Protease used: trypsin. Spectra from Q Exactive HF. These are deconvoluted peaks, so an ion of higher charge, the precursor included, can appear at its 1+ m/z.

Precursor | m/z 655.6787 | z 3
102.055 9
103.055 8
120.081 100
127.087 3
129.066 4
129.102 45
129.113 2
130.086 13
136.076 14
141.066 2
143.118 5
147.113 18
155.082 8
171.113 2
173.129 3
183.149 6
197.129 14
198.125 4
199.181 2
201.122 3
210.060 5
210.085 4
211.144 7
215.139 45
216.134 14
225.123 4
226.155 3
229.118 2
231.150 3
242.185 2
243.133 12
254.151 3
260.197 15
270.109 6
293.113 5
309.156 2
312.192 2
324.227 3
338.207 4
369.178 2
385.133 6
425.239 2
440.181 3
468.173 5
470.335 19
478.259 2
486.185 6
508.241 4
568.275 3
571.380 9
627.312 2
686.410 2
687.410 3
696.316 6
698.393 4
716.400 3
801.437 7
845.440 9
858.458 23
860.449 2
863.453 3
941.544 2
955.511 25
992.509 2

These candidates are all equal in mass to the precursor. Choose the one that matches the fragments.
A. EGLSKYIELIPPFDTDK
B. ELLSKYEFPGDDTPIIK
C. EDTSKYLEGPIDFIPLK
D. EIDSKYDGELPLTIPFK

Option B, ELLSKYEFPGDDTPIIK. Count the b and y ions that match: 1 for A, 11 for B, 3 for C and 2 for D.

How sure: 99%
Ions assigned: a1+ (102.055), immonium F (120.081), internal PG-CO (127.087), y1-H2O+ (129.102), y1-NH3+ (130.086), immonium Y (136.076), y1+ (147.113), internal PG (155.082), internal LS-CO (173.129), internal PI-CO (183.149), internal SK-H2O (198.125), internal LS (201.122), internal PI (211.144), a2+ (215.139), internal SK (216.134), b2-H2O+ (225.123), y2-H2O+ (242.185), b2+ (243.133), y2+ (260.197), internal PGD (270.109), internal YE (293.113), internal TPI (312.192), internal PII (324.227), b3-H2O+ (338.207), internal PGDD (385.133), b4-H2O+ (425.239), internal YEF (440.181), y4+ (470.335), y9++ (478.259), internal PGDDT (486.185), internal SKYE (508.241), internal KYEF (568.275), y5+ (571.380), y6+ (686.410), b6-H2O+ (716.400), y7+ (801.437), b7-H2O+ (845.440), y8+ (858.458), b7+ (863.453), y9+ (955.511), b8-H2O+ (992.509)